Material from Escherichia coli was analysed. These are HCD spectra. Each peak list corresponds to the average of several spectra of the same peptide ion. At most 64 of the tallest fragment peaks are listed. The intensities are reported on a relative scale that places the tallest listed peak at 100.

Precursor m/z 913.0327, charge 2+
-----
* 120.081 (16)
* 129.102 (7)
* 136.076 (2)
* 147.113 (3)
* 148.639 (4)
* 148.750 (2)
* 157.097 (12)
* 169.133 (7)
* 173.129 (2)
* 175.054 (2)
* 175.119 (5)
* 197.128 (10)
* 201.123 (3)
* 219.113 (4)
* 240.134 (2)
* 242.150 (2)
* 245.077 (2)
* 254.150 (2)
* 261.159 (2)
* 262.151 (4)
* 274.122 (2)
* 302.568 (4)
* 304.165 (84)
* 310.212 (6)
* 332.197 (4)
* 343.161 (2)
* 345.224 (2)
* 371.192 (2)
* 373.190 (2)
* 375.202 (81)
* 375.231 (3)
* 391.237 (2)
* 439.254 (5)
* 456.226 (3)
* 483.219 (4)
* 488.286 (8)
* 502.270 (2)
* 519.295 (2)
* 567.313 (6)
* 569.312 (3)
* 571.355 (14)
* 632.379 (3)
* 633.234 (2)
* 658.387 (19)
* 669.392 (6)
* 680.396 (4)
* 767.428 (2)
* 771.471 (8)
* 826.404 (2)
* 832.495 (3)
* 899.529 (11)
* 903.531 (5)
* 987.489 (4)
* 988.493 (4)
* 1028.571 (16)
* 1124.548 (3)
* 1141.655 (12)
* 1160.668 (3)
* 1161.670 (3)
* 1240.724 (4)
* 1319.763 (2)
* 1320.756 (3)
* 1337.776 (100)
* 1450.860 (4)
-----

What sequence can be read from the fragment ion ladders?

The uncharged mass of the precursor at m/z 913.0327 (2+) is 1824.051 Da.

y ions, from the C-terminus, starting at water plus a proton (19.018):
y1 175.119: +156.101 = R
y2 262.151: +87.032 = S
y3 375.231: +113.080 = L/I
y5 571.355: +196.124 = possibly P + V (order not shown)
y6 658.387: +87.032 = S
y7 771.471: +113.084 = L/I
y8 899.529: +128.058 = Q
y9 1028.571: +129.042 = E
y10 1141.655: +113.084 = L/I
y11 1240.724: +99.069 = V
y12 1337.776: +97.052 = P
Spacing between the final y ion and MH+: 487.28 = a stretch that the mass alone does not identify

The b series is read from the N-terminus and starts from a proton (1.007):
b ion 157.097: +156.090 = possibly R, or G + V (order not shown)
b ion 304.165: +147.068 = F
b ion 375.202: +71.037 = A
b ion 488.286: +113.084 = L/I

These singly charged ions give only part of the sequence: (156.090 Da)FALPVLEQLS(196.124 Da)LSR. Leu and Ile weigh the same, so both are written L.

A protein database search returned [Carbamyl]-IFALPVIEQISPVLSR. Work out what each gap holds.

Gap 156.090 -> [Carbamyl]-I (156.090)
Gap 196.124 -> PV (196.121)
Total: 1824.051 Da calculated, 1824.051 Da from the precursor.

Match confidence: confident, 99%
Matched peaks: imm. F 120.081 | a(1) 129.102 | b(1) 157.097 | int PV-CO 169.133 | int IS-CO 173.129 | y(1) 175.119 | int PV 197.128 | int IS 201.123 | int FA 219.113 | int QI 242.150 | y(2) 262.151 | b(2) 304.165 | int LPV 310.212 | int FAL 332.197 | int IEQ 371.192 | b(3) 375.202 | y(3) 375.231 | int PVIE 439.254 | b(4) 488.286 | int PVIEQ 567.313 | y(5) 571.355 | y(6) 658.387 | y(12)++ 669.392 | int PVIEQI 680.396 | y(7) 771.471 | y(8) 899.529 | y(9) 1028.571 | y(10) 1141.655 | y(11) 1240.724 | y(12)-H2O 1319.763 | y(12)-NH3 1320.756 | y(12) 1337.776